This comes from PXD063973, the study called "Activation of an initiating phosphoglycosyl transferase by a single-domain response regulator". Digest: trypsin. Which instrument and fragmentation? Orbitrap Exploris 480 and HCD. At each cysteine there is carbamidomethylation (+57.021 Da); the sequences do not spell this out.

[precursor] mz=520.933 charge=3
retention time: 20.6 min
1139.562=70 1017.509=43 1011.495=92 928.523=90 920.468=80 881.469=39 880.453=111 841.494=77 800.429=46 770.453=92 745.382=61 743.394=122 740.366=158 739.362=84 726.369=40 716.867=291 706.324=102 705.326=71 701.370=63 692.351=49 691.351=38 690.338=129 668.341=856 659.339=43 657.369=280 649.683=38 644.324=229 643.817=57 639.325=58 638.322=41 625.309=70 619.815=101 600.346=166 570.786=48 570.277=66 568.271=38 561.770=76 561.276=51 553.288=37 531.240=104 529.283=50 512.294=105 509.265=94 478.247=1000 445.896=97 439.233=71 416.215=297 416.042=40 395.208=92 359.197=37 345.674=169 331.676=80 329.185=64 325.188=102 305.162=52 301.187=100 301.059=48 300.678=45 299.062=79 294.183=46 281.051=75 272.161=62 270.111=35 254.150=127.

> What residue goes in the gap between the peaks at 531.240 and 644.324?
The difference is 113.084, which corresponds to leucine or isoleucine (L/I), residue mass 113.084.

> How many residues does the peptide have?
Residue count: 15.

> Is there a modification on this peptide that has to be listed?
Nope.

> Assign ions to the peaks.
359.20  y3
416.22  y4
531.24  y5
644.32  y6
743.39  y7
880.45  y8
1011.50  y9
1139.56  y10
570.28  y10^2
619.82  y11^2
668.34  y12^2
445.90  y12^3
716.87  y13^2
478.25  y13^3
745.38  y14^2
726.37  y7-17
561.28  y10-18^2
561.77  y10-17^2
659.34  y12-18^2
305.16  b4-18
270.11  internal DGP
294.18  internal PPV
325.19  internal PVQ
690.34  internal PPVQMH

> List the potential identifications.
AGPPVQMHVLDGPDK (prob. 99%)
Further peaks fit a co-eluting peptide: LSALGPGGLTR (2+, m/z 521.31): b3 272.16, y6 600.35, y7 657.37, y8 770.45, y9 841.49, y10 928.52